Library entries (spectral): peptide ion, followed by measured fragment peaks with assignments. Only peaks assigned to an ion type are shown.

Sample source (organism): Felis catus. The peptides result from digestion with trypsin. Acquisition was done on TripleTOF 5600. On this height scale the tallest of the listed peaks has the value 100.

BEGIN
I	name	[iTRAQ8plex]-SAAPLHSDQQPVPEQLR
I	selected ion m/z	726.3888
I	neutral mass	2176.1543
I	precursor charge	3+
1321.68/12 b10-H2O
1296.64/13 y11
1209.62/22 y10
1094.58/40 y9
1083.57/12 b8
1077.56/18 y9-NH3
1065.58/14 b8-H2O
881.52/16 b6
838.46/82 y7
821.45/18 y7-NH3
744.45/48 b5
741.41/12 y6
716.45/21 a5
670.34/15 b10++
642.36/81 y5
631.38/12 b4
606.31/21 b9++
542.29/13 b8++
534.32/100 b3
463.28/33 b2
416.26/27 y3
392.25/28 b1
227.10/13 int(PE)
175.12/12 y1
110.07/78 H immonium
END
Assignment confidence: 0.99

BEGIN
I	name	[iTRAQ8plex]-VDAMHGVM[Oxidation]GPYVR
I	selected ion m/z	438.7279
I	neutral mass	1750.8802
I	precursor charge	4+
721.38/27 b4
591.32/28 y5
590.36/22 b3
534.30/20 y4
519.31/27 b2
458.23/15 b6++
305.21/36 tag ion
175.12/100 y1
158.09/43 y1-NH3
136.07/80 Y immonium
110.07/86 H immonium
END
Assignment confidence: 0.98

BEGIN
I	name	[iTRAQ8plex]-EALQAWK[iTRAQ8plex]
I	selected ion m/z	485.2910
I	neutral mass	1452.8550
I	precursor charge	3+
817.47/7 b5
746.42/13 b4
708.44/8 y3
637.39/18 y2
620.37/5 y2-NH3
618.37/44 b3
590.37/13 a3
505.29/100 b2
477.29/14 a2
451.32/85 y1
434.25/86 b1
305.21/16 tag ion
242.15/6 int(LQ)
159.09/64 W immonium
END
Assignment confidence: 0.99